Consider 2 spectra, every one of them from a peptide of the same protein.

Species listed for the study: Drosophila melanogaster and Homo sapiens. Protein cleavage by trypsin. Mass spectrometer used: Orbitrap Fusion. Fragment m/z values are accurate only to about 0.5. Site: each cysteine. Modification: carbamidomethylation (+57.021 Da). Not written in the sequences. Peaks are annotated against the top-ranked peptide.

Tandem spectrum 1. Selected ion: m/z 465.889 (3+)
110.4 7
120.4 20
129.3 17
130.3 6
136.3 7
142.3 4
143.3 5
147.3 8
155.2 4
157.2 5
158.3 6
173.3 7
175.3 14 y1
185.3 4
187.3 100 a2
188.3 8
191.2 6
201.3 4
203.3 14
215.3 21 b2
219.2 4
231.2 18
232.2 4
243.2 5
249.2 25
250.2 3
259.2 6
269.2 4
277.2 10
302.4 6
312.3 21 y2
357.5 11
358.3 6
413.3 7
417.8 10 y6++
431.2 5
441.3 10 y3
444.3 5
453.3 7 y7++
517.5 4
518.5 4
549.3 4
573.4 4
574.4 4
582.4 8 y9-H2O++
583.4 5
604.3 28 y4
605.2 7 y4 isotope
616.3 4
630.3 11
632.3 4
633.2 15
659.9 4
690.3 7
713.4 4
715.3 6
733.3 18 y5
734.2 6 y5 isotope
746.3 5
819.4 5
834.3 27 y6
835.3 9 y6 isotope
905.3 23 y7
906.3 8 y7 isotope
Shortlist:
* TLEFATEYEHR (99%)

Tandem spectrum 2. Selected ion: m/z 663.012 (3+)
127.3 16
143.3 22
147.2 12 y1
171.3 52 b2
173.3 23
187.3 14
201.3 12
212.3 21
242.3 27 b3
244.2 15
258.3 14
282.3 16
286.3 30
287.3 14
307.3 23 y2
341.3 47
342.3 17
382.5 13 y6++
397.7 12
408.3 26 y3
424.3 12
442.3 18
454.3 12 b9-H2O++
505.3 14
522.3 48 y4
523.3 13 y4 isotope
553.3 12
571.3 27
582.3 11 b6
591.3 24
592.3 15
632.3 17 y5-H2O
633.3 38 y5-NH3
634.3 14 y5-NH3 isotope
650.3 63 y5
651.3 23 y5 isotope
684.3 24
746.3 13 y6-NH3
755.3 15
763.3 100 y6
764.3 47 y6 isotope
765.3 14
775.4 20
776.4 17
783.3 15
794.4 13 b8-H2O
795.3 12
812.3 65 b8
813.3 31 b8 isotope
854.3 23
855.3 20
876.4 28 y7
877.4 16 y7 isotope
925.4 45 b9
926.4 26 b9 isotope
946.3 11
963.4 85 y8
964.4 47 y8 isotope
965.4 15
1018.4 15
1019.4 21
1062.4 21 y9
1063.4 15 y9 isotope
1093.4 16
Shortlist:
* VAAPNETEIVSILQNTCK (99%)

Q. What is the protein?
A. Replication factor C subunit 3 (RfC38, Q7KLW6, Drosophila melanogaster).

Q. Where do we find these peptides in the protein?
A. VAAPNETEIVSILQNTCK (223-240), TLEFATEYEHR (350-360).

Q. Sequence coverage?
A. Covered: 29 of 395 residues = 7%.